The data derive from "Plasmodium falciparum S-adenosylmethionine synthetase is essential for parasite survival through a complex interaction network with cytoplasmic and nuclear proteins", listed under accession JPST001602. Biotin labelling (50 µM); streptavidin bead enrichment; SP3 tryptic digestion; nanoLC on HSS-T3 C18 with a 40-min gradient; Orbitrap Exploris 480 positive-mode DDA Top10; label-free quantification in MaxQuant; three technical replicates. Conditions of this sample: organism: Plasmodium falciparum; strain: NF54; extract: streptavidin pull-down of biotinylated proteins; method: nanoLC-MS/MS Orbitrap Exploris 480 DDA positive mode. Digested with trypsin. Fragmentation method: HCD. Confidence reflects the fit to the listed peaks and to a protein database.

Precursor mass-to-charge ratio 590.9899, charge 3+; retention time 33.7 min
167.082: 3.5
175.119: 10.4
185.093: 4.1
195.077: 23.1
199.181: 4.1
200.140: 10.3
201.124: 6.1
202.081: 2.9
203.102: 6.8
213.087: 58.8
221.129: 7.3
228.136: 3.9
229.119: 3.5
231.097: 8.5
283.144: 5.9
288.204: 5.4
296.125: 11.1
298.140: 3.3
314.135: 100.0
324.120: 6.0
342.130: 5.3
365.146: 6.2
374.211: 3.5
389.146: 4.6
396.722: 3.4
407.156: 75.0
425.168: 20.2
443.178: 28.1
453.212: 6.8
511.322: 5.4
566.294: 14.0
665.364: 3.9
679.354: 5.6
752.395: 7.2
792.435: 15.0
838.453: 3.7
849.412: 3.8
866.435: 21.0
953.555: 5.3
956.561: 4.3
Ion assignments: 175.119 = y1, 453.212 = y3, 566.294 = y4, 665.364 = y5, 752.395 = y6, 866.435 = y7, 228.136 = b2, 679.354 = b6, 792.435 = b7, 396.722 = b7++, 849.412 = y7-NH3, 200.140 = a2
Assignment: LNHSLNLINSVIYDR
Estimated probability: 99%
Formula: C78H127N23O24 | Monoisotopic mass: 1769.9424 Da | Error: +3.1 ppm | Share of listed intensity explained: 20% | Bond coverage: 9 of 14 | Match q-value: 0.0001 | Observed mass: 1769.948 Da | Order not shown by the fragments: L1-N2, H3-N6, Y13-D14